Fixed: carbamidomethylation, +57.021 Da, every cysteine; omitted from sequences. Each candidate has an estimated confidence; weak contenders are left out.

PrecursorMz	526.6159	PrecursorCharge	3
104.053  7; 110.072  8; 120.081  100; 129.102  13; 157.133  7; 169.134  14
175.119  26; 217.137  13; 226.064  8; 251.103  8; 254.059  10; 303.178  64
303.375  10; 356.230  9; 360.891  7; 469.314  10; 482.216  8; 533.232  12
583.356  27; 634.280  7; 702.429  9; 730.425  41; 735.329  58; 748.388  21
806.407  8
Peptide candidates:
#1 KGVAINFITTDDQR 99%
Modifications: none
Formula: C68H112N20O23
Matched intensity: 72%
Bonds covered: 9 of 13
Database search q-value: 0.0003
Neutral mass: 1576.826 Da
Order not shown by the fragments: K1-A4
Peak labels:
104.053  7 unassigned; 110.072  8 unassigned; 120.081  100 imm. F; 129.102  13 unassigned; 157.133  7 unassigned; 169.134  14 unassigned
175.119  26 y(1); 217.137  13 unassigned; 226.064  8 unassigned; 251.103  8 unassigned; 254.059  10 unassigned; 303.178  64 y(2)
303.375  10 unassigned; 356.230  9 b(4); 360.891  7 unassigned; 469.314  10 b(5); 482.216  8 unassigned; 533.232  12 y(4)
583.356  27 b(6); 634.280  7 y(5); 702.429  9 a(7); 730.425  41 b(7); 735.329  58 y(6); 748.388  21 unassigned
806.407  8 unassigned

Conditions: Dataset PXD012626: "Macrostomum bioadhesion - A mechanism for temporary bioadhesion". Sample species: Macrostomum lignano. The study identifies the proteins behind temporary adhesion in the flatworm Macrostomum lignano. Adhesive footprints from intact and tail-amputated worms, deglycosylated tail tissue, and lectin PNA pull-downs with blocked-lectin controls were analysed by LC-MS/MS after digestion with different proteases. enzyme=trypsin. Peptides were fragmented with HCD and the spectra were recorded on Q Exactive.